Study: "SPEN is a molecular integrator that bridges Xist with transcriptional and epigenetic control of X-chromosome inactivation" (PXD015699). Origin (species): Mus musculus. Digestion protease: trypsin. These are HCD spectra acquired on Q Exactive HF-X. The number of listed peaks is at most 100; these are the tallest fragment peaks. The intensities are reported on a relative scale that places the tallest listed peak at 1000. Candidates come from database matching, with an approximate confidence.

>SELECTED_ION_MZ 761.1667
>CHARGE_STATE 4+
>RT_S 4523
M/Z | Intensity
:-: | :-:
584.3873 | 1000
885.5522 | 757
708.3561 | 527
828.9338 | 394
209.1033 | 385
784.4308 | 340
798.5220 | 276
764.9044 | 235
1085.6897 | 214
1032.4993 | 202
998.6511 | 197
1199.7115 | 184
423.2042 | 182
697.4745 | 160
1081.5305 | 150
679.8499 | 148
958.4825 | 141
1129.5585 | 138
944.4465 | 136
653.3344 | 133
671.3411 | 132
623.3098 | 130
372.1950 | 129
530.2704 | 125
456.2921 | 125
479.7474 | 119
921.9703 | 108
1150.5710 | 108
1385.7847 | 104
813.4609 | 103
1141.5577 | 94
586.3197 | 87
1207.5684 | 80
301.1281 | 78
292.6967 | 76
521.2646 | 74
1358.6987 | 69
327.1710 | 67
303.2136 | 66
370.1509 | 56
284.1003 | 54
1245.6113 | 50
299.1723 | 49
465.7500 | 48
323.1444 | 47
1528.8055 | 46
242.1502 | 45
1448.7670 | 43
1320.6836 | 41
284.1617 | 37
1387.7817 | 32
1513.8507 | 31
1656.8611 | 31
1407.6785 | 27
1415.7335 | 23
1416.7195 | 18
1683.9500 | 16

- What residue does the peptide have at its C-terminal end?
  Residue: lysine (K).

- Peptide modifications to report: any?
  None.

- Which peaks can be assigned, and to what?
    303.2136 y2
  584.3873 y5
  292.6967 y5²⁺
  697.4745 y6
  798.5220 y7
  885.5522 y8
  1199.7115 y11
  1385.7847 y12
  1513.8507 y13
  1683.9500 y15
  209.1033 b2
  323.1444 b3
  423.2042 b8²⁺
  958.4825 b9
  479.7474 b9²⁺
  530.2704 b10²⁺
  1245.6113 b11
  623.3098 b11²⁺
  1358.6987 b12
  679.8499 b12²⁺
  1415.7335 b13
  1528.8055 b14
  764.9044 b14²⁺
  1656.8611 b15
  828.9338 b15²⁺
  921.9703 b16²⁺
  521.2646 b10-H2O²⁺
  671.3411 b12-NH3²⁺
  242.1502 int. LQ
  299.1723 int. GLQ
  301.1281 int. WN

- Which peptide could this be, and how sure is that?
  AHNGSLQHLTWLGLQWNSLSTLPAIRK
Match probability: 0.99

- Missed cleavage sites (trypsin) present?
  The peptide has 1, after R26.

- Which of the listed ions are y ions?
  y2, y5, y6, y7, y8, y11, y12, y13 and y15.

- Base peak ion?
  m/z: 584.3873 | Ion: y5 | Description: the last 5 residues (PAIRK), charge 1+